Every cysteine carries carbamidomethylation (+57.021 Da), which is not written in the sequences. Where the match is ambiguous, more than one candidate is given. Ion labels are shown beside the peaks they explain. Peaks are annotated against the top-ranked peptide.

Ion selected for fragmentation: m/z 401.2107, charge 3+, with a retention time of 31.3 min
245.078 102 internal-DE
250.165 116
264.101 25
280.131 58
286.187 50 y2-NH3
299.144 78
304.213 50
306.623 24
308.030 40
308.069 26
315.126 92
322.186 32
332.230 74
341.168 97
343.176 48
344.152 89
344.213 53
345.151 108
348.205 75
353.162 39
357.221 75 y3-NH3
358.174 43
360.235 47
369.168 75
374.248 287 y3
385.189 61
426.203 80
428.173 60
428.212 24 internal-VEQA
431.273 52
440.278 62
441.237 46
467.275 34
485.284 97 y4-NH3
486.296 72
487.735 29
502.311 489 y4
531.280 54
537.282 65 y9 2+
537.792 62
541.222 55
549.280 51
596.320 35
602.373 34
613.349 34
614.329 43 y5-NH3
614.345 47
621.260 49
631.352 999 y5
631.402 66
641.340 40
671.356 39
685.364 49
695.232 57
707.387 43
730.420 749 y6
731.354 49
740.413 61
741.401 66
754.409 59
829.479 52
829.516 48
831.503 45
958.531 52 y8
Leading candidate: GADEVVEQAKR
Estimated probability: 0.99
Modified residues: none | Formula: C49H84N16O19 | Monoisotopic mass: 1200.6099 Da | Mass error: +0.3 ppm | Explained intensity: 51% | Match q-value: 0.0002 | Taxon: Schizosaccharomyces pombe | Residues the ladder does not order: G1-A2, E4-V5, A9-R11

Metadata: Organism: Schizosaccharomyces pombe 927. Sample conditions: material: mitochondria; extract: anti-cMyc immunoprecipitate. For digestion, trypsin was used. The mass spectrometer used for acquisition was timsTOF Pro.